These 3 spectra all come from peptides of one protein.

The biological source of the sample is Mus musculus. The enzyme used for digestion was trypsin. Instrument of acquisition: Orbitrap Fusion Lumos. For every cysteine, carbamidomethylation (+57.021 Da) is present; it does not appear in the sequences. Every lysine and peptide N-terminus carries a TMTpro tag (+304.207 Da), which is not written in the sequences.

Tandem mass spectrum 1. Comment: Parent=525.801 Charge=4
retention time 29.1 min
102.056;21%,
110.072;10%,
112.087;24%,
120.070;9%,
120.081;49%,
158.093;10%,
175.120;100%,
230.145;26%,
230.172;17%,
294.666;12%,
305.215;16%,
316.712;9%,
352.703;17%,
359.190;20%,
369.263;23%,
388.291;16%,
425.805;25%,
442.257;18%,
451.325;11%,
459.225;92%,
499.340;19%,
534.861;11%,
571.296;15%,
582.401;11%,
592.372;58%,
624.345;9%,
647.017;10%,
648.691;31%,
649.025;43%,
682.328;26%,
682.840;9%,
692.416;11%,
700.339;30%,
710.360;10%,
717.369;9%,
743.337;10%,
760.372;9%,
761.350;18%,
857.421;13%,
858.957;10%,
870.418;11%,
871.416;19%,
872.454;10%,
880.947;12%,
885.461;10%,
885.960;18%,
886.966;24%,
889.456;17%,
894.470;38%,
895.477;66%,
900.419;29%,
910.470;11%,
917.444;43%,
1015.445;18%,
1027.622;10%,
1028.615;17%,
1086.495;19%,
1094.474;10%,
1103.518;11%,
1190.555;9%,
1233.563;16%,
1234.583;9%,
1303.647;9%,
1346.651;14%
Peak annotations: 175.120 -> y_1+ | 230.145 -> y_3++ | 294.666 -> y_4++ | 717.369 -> y_5+ | 359.190 -> y_5++ | 917.444 -> y_7+ | 459.225 -> y_7++ | 1103.518 -> y_9+ | 682.328 -> y_11++ | 369.263 -> b_1++ | 425.805 -> b_2++ | 499.340 -> b_3++ | 534.861 -> b_4++ | 592.372 -> b_5++ | 692.416 -> b_7++ | 158.093 -> y_1-NH3+ | 442.257 -> y_3-NH3+ | 571.296 -> y_4-NH3+ | 700.339 -> y_5-NH3+ | 900.419 -> y_7-NH3+ | 1015.445 -> y_8-NH3+ | 1086.495 -> y_9-NH3+ | 1233.563 -> y_10-NH3+ | 1346.651 -> y_11-NH3+ | 102.056 -> immonium E | 112.087 -> immonium R-NH3 | 120.081 -> immonium F | 305.215 -> cleaved tag
Interpretation: KLFADAEEEQRR (99%)

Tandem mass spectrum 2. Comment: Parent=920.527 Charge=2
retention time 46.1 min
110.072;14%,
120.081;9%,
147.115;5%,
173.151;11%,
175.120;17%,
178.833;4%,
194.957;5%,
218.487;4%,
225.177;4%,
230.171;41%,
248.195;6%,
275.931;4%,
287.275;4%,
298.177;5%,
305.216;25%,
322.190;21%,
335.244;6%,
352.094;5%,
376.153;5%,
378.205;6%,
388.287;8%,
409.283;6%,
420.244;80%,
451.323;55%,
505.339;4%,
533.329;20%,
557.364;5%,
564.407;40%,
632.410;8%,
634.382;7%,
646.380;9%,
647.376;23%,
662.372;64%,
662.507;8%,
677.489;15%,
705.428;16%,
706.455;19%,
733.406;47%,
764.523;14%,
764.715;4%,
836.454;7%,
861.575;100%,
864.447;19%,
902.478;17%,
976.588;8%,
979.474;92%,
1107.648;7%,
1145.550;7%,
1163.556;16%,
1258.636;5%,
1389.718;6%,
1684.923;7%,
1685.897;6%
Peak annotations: 451.323 -> y_1+ | 564.407 -> y_2+ | 677.489 -> y_3+ | 764.523 -> y_4+ | 861.575 -> y_5+ | 976.588 -> y_6+ | 1107.648 -> y_7+ | 420.244 -> b_1+ | 533.329 -> b_2+ | 662.372 -> b_3+ | 733.406 -> b_4+ | 864.447 -> b_5+ | 979.474 -> b_6+ | 1163.556 -> b_8+ | 1389.718 -> b_10+ | 1145.550 -> b_8-H2O+ | 1258.636 -> b_9-H2O+ | 505.339 -> a_2+ | 634.382 -> a_3+ | 836.454 -> a_5+ | 298.177 -> int. PSI | 305.216 -> cleaved tag
Interpretation: DIEAMDPSILK (99%)

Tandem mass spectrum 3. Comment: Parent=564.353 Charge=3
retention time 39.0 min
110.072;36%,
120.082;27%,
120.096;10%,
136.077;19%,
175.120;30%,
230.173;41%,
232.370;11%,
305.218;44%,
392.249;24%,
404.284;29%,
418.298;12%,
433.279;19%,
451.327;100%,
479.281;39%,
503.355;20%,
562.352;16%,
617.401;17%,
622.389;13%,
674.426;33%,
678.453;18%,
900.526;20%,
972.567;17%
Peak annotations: 451.327 -> y_1+ | 678.453 -> y_3+ | 404.284 -> b_1+ | 503.355 -> b_2+ | 617.401 -> b_3+ | 674.426 -> b_4+ | 900.526 -> b_6+ | 305.218 -> cleaved tag
Interpretation: VVNGPEILNK (99%)

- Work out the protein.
  Vesicle-fusing ATPase (Nsf, P46460).

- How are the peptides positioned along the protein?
  DIEAMDPSILK (151-161), VVNGPEILNK (284-293), KLFADAEEEQRR (304-315).

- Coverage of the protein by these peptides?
  Of the 744 residues in the protein, the peptides cover 33, or 4%.